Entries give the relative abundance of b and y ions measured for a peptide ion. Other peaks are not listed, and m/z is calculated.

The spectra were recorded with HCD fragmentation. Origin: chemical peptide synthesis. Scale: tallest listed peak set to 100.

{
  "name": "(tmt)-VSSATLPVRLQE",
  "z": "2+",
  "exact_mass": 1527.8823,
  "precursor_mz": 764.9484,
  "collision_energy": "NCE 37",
  "mz_values": [276.119, 329.239, 416.271, 503.303, 545.304, 570.851, 574.340, 627.393, 675.387, 691.422, 741.425, 788.472, 854.509, 955.557, 984.593, 1026.594, 1113.626, 1200.658],
  "intensity_values": [8, 100, 38, 31, 8, 62, 31, 15, 77, 38, 54, 92, 15, 15, 8, 15, 15, 69],
  "ann": ["y2", "b1", "b2", "b3", "y4", "b9 2+", "b4", "b10 2+", "b5", "b11 2+", "y6", "b6", "y7", "y8", "b8", "y9", "y10", "y11"]
}

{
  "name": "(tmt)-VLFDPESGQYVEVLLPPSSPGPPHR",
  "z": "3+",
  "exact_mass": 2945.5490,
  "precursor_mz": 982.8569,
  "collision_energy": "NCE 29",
  "mz_values": [175.119, 329.239, 442.323, 466.241, 506.283, 514.767, 589.391, 660.358, 704.418, 747.390, 801.471, 834.422, 930.513, 965.513, 1017.545, 1028.527, 1074.567, 1141.611, 1202.625, 1254.695, 1353.764, 1365.689, 1464.757, 1482.806, 1593.800, 1692.868, 1805.952, 1919.036],
  "intensity_values": [8, 3, 2, 4, 1, 24, 5, 5, 27, 1, 1, 3, 17, 4, 6, 100, 4, 13, 21, 21, 2, 7, 4, 3, 3, 2, 2, 2],
  "ann": ["y1", "b1", "b2", "y9 2+", "y4", "y10 2+", "b3", "y6", "b4", "y7", "b5", "y8", "b6", "y18 2+", "b7", "y10", "b8", "y11", "b9", "y12", "y13", "b10", "b11", "y14", "b12", "b13", "b14", "b15"]
}

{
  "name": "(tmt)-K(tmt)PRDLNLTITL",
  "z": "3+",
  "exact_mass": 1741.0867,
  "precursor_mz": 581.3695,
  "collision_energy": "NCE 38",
  "mz_values": [132.102, 233.150, 294.218, 420.795, 478.308, 534.850, 587.428, 591.872, 648.414, 698.937, 755.479, 806.003, 1396.868],
  "intensity_values": [14, 38, 2, 2, 11, 2, 4, 25, 32, 100, 21, 5, 2],
  "ann": ["y1", "y2", "b1 2+", "b3 2+", "b4 2+", "b5 2+", "b1", "b6 2+", "b7 2+", "b8 2+", "b9 2+", "b10 2+", "b8"]
}

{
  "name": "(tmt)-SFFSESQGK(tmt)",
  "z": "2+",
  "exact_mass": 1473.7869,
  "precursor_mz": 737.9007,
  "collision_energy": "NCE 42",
  "mz_values": [317.202, 376.276, 389.219, 433.297, 464.271, 561.356, 611.339, 648.388, 698.371, 777.430, 827.414, 864.462, 914.446, 1011.531, 1042.504, 1099.526, 1158.599],
  "intensity_values": [100, 29, 2, 49, 53, 14, 26, 25, 17, 8, 19, 13, 8, 8, 4, 2, 3],
  "ann": ["b1", "y1", "y5 2+", "y2", "b2", "y3", "b3", "y4", "b4", "y5", "b5", "y6", "b6", "y7", "b7", "b8", "y8"]
}

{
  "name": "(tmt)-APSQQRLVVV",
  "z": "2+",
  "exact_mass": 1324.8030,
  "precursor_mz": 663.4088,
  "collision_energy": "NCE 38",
  "mz_values": [217.155, 301.207, 398.260, 449.259, 485.292, 505.801, 513.309, 555.335, 585.408, 604.869, 613.351, 713.467, 741.409, 841.525, 928.557, 1025.610],
  "intensity_values": [8, 88, 3, 36, 12, 17, 1, 44, 2, 31, 26, 2, 7, 3, 6, 100],
  "ann": ["y2", "b1", "b2", "b6 2+", "b3", "b7 2+", "y9 2+", "b8 2+", "y5", "b9 2+", "b4", "y6", "b5", "y7", "y8", "y9"]
}

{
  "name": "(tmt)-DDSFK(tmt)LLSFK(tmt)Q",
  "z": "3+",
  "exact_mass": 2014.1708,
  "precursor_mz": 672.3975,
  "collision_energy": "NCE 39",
  "mz_values": [147.076, 345.197, 460.224, 504.334, 526.295, 547.256, 582.837, 639.379, 651.403, 661.434, 682.895, 694.325, 734.968, 738.435, 756.429, 778.484, 835.998, 851.519, 964.603, 1051.582, 1164.667, 1277.751, 1364.783],
  "intensity_values": [5, 51, 100, 42, 66, 17, 61, 35, 28, 11, 24, 17, 8, 69, 10, 43, 14, 35, 22, 6, 8, 3, 4],
  "ann": ["y1", "b1", "b2", "y2", "b5 2+", "b3", "b6 2+", "b7 2+", "y3", "y7 2+", "b8 2+", "b4", "y8 2+", "y4", "b9 2+", "y9 2+", "y10 2+", "y5", "y6", "b5", "b6", "b7", "b8"]
}

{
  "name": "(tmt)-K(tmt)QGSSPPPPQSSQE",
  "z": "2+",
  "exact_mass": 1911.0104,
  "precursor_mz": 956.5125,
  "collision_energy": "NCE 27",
  "mz_values": [570.843, 619.369, 675.294, 731.925, 772.347, 775.441, 818.957, 859.540, 869.400, 882.986, 946.572, 966.453, 1043.625, 1140.678],
  "intensity_values": [16, 6, 13, 44, 35, 39, 26, 15, 29, 39, 100, 82, 12, 7],
  "ann": ["b7 2+", "b8 2+", "y6", "b10 2+", "y7", "b11 2+", "b12 2+", "b4", "y8", "b13 2+", "b5", "y9", "b6", "b7"]
}

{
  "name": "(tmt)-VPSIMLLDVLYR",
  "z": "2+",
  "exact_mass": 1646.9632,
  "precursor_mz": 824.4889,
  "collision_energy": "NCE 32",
  "mz_values": [175.119, 329.239, 338.182, 426.291, 451.266, 513.323, 550.335, 626.407, 660.373, 665.362, 757.448, 778.446, 870.532, 891.530, 983.616, 1022.570, 1098.643, 1135.654, 1197.711, 1222.686, 1310.796, 1319.739],
  "intensity_values": [7, 82, 2, 1, 2, 2, 29, 4, 3, 2, 5, 3, 4, 3, 3, 6, 16, 2, 3, 3, 3, 100],
  "ann": ["y1", "b1", "y2", "b2", "y3", "b3", "y4", "b4", "y11 2+", "y5", "b5", "y6", "b6", "y7", "b7", "y8", "b8", "y9", "b9", "y10", "b10", "y11"]
}

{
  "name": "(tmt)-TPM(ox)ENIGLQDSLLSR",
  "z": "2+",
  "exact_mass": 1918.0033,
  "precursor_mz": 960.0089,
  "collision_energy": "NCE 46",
  "mz_values": [175.119, 262.151, 331.218, 375.235, 428.271, 488.319, 575.351, 690.378, 704.349, 818.392, 931.521, 988.542, 1101.626, 1215.669, 1344.712],
  "intensity_values": [57, 15, 59, 9, 2, 10, 100, 10, 3, 10, 5, 14, 5, 6, 3],
  "ann": ["y1", "y2", "b1", "y3", "b2", "y4", "y5", "y6", "b4", "b5", "y8", "y9", "y10", "y11", "y12"]
}

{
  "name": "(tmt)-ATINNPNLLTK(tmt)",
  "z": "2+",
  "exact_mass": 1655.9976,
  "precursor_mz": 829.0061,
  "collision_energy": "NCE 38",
  "mz_values": [301.207, 376.276, 402.255, 477.323, 515.339, 590.407, 628.382, 629.382, 703.492, 743.425, 817.534, 840.478, 914.587, 954.521, 1028.630, 1067.605, 1142.673, 1180.689, 1255.757, 1281.736, 1356.805],
  "intensity_values": [58, 72, 100, 73, 44, 51, 4, 71, 21, 89, 11, 8, 88, 24, 13, 22, 22, 10, 5, 4, 5],
  "ann": ["b1", "y1", "b2", "y2", "b3", "y3", "y9 2+", "b4", "y4", "b5", "y5", "b6", "y6", "b7", "y7", "b8", "y8", "b9", "y9", "b10", "y10"]
}

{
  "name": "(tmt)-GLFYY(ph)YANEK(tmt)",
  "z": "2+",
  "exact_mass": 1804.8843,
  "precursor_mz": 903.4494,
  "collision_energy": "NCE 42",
  "mz_values": [287.192, 376.276, 400.276, 505.318, 547.344, 619.361, 690.398, 710.407, 853.462, 953.437, 1096.491, 1116.500, 1187.538, 1259.555, 1301.581],
  "intensity_values": [100, 69, 96, 21, 81, 24, 24, 50, 18, 21, 3, 8, 3, 2, 4],
  "ann": ["b1", "y1", "b2", "y2", "b3", "y3", "y4", "b4", "y5", "b5", "y6", "b6", "b7", "y7", "b8"]
}

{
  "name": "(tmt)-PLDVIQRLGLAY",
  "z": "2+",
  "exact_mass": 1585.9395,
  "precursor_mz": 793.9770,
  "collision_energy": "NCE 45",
  "mz_values": [182.081, 253.118, 327.223, 440.307, 526.327, 555.334, 611.379, 654.402, 667.922, 692.409, 767.486, 820.468, 895.545, 933.552, 1032.620, 1147.647, 1221.752, 1260.731],
  "intensity_values": [16, 8, 3, 14, 4, 100, 4, 57, 1, 7, 27, 4, 8, 5, 27, 5, 1, 2],
  "ann": ["y1", "y2", "b1", "b2", "b7 2+", "b3", "b9 2+", "b4", "b10 2+", "y6", "b5", "y7", "b6", "y8", "y9", "y10", "b9", "y11"]
}

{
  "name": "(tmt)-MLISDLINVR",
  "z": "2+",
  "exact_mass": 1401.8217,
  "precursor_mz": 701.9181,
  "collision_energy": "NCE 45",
  "mz_values": [175.119, 274.187, 361.211, 388.230, 474.295, 501.314, 587.379, 614.398, 674.411, 729.425, 789.438, 816.457, 902.522, 929.541, 1042.625],
  "intensity_values": [93, 18, 89, 12, 64, 10, 29, 80, 7, 5, 100, 12, 17, 7, 7],
  "ann": ["y1", "y2", "b1", "y3", "b2", "y4", "b3", "y5", "b4", "y6", "b5", "y7", "b6", "y8", "y9"]
}